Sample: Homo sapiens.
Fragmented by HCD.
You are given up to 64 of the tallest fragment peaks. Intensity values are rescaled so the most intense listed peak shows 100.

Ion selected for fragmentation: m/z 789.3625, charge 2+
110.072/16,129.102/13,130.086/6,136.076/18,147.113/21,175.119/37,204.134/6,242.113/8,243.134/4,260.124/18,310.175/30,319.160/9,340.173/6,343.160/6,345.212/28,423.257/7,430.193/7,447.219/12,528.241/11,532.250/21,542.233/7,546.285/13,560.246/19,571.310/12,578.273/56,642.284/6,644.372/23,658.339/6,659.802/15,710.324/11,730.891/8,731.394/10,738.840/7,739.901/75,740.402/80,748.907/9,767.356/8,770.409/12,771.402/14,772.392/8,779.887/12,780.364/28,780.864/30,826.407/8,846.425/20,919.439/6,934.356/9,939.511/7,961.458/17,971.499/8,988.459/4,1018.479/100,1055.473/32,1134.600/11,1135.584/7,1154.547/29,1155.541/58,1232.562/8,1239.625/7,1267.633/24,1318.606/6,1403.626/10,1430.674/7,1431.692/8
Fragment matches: y1 +R 175.119, y5 644.372, y7 +SD 846.425, y8 +D 961.458, y9 +G 1018.479, y10 +H 1155.541, y10++ 578.273, y11 +Y 1318.606, y11++ 659.802, y12++ +T 710.324, y13++ +G 738.840, b3 +TGT 260.124, b5 +YH 560.246, b9 934.356, b3-H2O 242.113, b5-H2O 542.233, a5 532.250, p-H2O++ 780.364, imm(H) 110.072, imm(Y) 136.076, p-H2O++ iso1 780.864
Shortlist:
#1 TGTYHGDSDLQLDR | confident, 99%
Mods: none | Molecular formula: C65H100N20O26 | Precursor mass error: -0.8 ppm | Bonds covered: 9 of 13 | Source protein: Tubulin beta chain (TUBB, P07437) | Position in protein: 33-46 | Protein's organism: Homo sapiens | Precursor neutral mass: 1576.710 Da